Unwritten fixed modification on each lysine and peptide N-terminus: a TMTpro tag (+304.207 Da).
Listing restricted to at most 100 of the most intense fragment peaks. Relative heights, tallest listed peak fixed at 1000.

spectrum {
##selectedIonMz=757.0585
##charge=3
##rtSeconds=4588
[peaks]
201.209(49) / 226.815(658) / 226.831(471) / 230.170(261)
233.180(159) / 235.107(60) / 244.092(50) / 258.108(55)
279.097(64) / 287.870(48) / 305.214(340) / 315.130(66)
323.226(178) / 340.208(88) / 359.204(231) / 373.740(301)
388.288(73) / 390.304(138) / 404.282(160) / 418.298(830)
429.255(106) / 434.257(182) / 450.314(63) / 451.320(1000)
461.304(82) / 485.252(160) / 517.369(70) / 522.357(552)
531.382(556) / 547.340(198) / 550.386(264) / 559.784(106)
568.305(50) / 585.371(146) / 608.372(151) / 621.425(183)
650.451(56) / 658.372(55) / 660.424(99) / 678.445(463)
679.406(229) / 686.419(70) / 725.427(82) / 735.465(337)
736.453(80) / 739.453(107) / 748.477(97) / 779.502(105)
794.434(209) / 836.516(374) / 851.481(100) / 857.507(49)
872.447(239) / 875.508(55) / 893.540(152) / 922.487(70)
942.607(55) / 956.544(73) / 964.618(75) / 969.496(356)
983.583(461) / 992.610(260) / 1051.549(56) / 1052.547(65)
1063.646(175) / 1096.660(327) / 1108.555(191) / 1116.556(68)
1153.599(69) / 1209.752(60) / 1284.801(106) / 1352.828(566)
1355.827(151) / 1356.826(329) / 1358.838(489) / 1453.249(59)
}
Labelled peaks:
ion	m/z
whole tag	305.214
b1	404.282
y1	451.320
b2	461.304
y2	550.386
b3	608.372
y3	621.425
b4	679.406
y4	736.453
b5	794.434
y5	851.481
b6	922.487
b7	1051.549
b7+i	1052.547
b8	1108.555
Suggested sequence: VGFADQEGYFDDAVK
Chance of being right: 0.99
Mods: only the fixed ones | Molecular formula: C91[13C]14H155N19[15N]4O32 | Theoretical neutral mass: 2268.1560 Da | Mass error: -1.0 ppm | Explained intensity: 21% | Bond coverage: 13 of 14 | Taxon: Bdellovibrio bacteriovorus
Probable second peptide in the scan: LIFTGGVAK (2+), giving y2 522.357, b2 531.382, y4 678.445, y5 735.465, b4 779.502, b5 836.516, b6 893.540, y7 983.583, b7 992.610, b8 1063.646, y8 1096.660

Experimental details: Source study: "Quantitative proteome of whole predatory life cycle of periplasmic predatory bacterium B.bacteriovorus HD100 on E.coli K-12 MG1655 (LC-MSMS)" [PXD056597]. The sample is from Bdellovibrio bacteriovorus HD100. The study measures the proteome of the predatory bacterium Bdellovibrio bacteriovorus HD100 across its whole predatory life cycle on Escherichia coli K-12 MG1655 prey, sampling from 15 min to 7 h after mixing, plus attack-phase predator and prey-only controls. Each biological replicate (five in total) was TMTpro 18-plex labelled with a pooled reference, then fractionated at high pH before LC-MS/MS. Sample details: strain: HD100 and K-12 MG1655; material: cell pellet; genotype: wild type; medium: Ca/HEPES buffer. Digestion enzyme: trypsin. Acquired on Orbitrap Fusion Lumos.